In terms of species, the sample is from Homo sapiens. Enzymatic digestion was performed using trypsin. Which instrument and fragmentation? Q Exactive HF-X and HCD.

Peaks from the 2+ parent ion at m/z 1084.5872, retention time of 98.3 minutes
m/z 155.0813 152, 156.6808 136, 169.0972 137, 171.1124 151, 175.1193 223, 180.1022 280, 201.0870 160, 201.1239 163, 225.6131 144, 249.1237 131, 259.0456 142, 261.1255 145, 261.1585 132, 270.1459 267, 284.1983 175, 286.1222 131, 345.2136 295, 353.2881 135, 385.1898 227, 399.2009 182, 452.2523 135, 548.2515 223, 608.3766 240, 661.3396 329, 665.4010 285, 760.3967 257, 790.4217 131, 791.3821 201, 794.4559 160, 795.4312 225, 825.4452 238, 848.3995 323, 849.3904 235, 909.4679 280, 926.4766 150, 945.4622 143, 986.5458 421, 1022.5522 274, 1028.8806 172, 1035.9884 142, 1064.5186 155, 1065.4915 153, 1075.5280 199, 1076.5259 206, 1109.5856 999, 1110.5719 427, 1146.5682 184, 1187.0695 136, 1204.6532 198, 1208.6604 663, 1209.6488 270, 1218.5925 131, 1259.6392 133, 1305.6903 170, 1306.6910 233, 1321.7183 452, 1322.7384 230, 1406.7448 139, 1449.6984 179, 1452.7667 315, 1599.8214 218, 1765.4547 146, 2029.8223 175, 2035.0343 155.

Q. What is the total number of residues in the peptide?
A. Peptide length = 21 residues.

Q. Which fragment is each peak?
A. 201.1239 [b2+] | 270.1459 [internal PAT] | 548.2515 [internal PATFM] | 608.3766 [y6+] | 661.3396 [internal PATFML] | 665.4010 [y7+] | 794.4559 [y8+] | 909.4679 [y9+] | 926.4766 [y18-NH3++] | 1022.5522 [y10+] | 1109.5856 [y11+] | 1208.6604 [y12+] | 1321.7183 [y13+] | 1452.7667 [y14+] | 1599.8214 [y15+]

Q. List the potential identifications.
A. LSVPATFMLVSLDEGPGPPIK, secure, 99%